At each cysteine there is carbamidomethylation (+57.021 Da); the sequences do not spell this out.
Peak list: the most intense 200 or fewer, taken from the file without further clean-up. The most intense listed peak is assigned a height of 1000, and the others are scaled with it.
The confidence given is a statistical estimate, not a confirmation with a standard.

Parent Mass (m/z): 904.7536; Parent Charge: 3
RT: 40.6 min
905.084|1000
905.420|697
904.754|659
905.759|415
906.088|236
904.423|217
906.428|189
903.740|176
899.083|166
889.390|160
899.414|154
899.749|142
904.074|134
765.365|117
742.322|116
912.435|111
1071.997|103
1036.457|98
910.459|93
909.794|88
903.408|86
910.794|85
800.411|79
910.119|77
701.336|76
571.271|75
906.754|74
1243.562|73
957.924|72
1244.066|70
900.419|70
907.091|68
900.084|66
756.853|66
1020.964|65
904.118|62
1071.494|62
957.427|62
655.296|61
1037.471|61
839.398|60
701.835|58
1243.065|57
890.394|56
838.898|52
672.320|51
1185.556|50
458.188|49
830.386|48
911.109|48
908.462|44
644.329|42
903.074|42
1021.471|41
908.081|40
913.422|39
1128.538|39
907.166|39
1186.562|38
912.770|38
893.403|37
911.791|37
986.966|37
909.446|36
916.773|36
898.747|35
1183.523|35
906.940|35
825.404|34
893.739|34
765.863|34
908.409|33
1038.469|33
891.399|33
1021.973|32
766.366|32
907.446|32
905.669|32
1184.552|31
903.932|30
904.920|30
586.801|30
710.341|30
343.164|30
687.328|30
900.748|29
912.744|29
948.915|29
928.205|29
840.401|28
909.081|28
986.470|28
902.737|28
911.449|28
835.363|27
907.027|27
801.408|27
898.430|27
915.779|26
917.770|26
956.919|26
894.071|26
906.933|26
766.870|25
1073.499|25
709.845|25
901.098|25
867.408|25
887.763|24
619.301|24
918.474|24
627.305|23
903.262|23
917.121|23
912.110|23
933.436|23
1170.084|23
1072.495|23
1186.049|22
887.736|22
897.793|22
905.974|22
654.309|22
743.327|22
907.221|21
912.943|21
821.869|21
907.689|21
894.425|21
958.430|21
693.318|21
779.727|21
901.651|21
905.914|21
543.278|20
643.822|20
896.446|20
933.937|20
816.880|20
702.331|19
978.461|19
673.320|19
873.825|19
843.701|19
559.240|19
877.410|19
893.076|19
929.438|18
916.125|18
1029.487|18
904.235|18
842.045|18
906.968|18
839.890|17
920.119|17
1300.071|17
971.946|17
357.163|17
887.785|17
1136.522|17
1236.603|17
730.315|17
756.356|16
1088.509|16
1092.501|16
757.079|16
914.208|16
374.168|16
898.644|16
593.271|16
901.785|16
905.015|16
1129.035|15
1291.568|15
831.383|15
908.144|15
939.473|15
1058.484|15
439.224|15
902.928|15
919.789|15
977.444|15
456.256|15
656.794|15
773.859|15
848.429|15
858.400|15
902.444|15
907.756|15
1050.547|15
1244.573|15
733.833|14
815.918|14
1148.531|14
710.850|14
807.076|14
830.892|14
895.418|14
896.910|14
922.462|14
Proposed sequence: LNDDLTKPFQNDQFFFSSEEYK
Probability correct: 99%
Modifications: none
Chemical formula: C124H174N28O41
Theoretical neutral mass: 2711.2391 Da
Precursor error: -0.1 ppm
Intensity explained: 56%
Observed mass: 2711.239 Da
Interpreted peaks:
y3: 439.22
y5: 655.30
y6: 742.32
y7: 889.39
y8: 1036.46
y9: 1183.52
y15++: 956.92
y16++: 1020.96
y17++: 1071.49
y19++: 1185.56
y20++: 1243.07
y21++: 1300.07
b3: 343.16
b4: 458.19
b5: 571.27
b6: 672.32
b7: 800.41
b10++: 586.80
b11++: 643.82
b12++: 701.34
b13++: 765.37
b14++: 838.90
b15++: 912.44
b17++: 1029.49
y21-NH3++: 1291.57
b6-H2O: 654.31
b13-H2O++: 756.36
b13-NH3++: 756.85
b14-NH3++: 830.39
b16-NH3++: 977.44
b19-H2O++: 1128.54
a5: 543.28
a6: 644.33
precursor-H2O+++: 898.75
precursor-NH3+++: 899.08
precursor+++: 904.75
int PFQNDQ: 730.32
b6 isotope: 673.32
b12++ isotope: 701.84
b12++ 2nd isotope: 702.33
y6 isotope: 743.33
b13++ isotope: 765.86
b13++ 2nd isotope: 766.37
b13++ 3rd isotope: 766.87
b7 isotope: 801.41
b14-NH3++ isotope: 830.89
b14++ isotope: 839.40
y7 isotope: 890.39
y7 2nd isotope: 891.40
precursor-NH3+++ isotope: 899.41
precursor-NH3+++ 2nd isotope: 899.75
precursor-NH3+++ 3rd isotope: 900.08
precursor+++ isotope: 905.08
precursor+++ 2nd isotope: 905.42
precursor+++ 3rd isotope: 905.76
b15++ isotope: 912.94
y16++ isotope: 1021.47
y16++ 2nd isotope: 1021.97
y17++ isotope: 1072.00
y17++ 2nd isotope: 1072.50
b19-H2O++ isotope: 1129.04
y19++ isotope: 1186.05
y20++ isotope: 1243.56
y20++ 2nd isotope: 1244.07
y20++ 3rd isotope: 1244.57

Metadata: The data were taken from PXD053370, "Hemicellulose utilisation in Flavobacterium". Origin (species): Flavobacterium sp. F52. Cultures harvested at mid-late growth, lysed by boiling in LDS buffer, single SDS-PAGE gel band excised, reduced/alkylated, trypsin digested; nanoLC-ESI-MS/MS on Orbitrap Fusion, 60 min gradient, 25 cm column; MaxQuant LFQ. Protease: trypsin. Data were collected on Orbitrap Fusion.